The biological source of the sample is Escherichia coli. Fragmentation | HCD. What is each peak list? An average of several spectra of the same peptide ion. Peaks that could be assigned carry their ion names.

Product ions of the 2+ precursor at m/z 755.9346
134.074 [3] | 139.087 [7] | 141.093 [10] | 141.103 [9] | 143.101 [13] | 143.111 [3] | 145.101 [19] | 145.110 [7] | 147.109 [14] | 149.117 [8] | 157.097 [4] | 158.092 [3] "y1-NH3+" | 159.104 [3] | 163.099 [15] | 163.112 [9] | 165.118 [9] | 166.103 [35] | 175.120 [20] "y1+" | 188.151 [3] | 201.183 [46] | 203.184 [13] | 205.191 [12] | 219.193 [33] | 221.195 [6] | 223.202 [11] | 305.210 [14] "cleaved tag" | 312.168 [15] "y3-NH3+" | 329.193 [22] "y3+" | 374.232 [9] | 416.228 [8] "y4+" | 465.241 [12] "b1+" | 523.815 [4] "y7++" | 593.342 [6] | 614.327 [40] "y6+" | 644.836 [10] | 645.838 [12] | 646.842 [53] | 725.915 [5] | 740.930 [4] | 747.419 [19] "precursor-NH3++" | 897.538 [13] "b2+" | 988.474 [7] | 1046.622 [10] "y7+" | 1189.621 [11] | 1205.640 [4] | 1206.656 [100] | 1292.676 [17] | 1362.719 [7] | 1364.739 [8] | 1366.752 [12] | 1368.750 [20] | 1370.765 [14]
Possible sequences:
* (+304.21)-C(+57.02)K(+304.21)PTSPGR: 99%
Mods: an iTRAQ 8-plex tag on the N-terminus, carbamidomethylation on C1 and an iTRAQ 8-plex tag on K2; Theoretical neutral mass: 1509.8547 Da; Share of listed intensity explained: 23%; Bond coverage: 5 of 7; Source protein: Large ribosomal subunit protein uL2 (rplB, P60422); Position in protein: 6-13